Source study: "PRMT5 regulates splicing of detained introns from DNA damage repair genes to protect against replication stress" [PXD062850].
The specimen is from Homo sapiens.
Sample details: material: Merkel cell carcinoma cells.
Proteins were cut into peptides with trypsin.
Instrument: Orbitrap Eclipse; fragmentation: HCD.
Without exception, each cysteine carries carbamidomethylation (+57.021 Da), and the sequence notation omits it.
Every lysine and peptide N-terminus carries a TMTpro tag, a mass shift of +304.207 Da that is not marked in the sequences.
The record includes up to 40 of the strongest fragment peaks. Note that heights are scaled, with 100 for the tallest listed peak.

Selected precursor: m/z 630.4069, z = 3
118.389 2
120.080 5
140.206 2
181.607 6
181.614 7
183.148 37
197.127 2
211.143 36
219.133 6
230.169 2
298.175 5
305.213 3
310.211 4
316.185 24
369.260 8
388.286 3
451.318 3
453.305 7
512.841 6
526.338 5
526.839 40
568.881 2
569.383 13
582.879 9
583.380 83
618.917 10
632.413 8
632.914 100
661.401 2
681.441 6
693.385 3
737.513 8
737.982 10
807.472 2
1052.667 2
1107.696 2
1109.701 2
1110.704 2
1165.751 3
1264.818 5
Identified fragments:
120.080	immonium F
183.148	internal PI-28
197.127	internal VP
211.143	internal PI
219.133	y_2
298.175	y_3-18
305.213	whole tag
310.211	internal LVP
316.185	y_3
369.260	b_1^2+
453.305	b_3^2+
526.839	b_4^2+
583.380	b_5^2+
632.914	b_6^2+
681.441	b_7^2+
737.513	b_1
737.982	b_8^2+
1052.667	b_4
1165.751	b_5
1264.818	b_6
ID: KPAFLVPIVPLS 99%
Modifications: only the fixed ones; Elemental formula: C80[13C]14H155N15[15N]4O20; Error: -3.1 ppm; Protein: Plasminogen receptor (KT) (PLGRKT, Q9HBL7); Taxon: Homo sapiens; Cleavage: one end was not made by the enzyme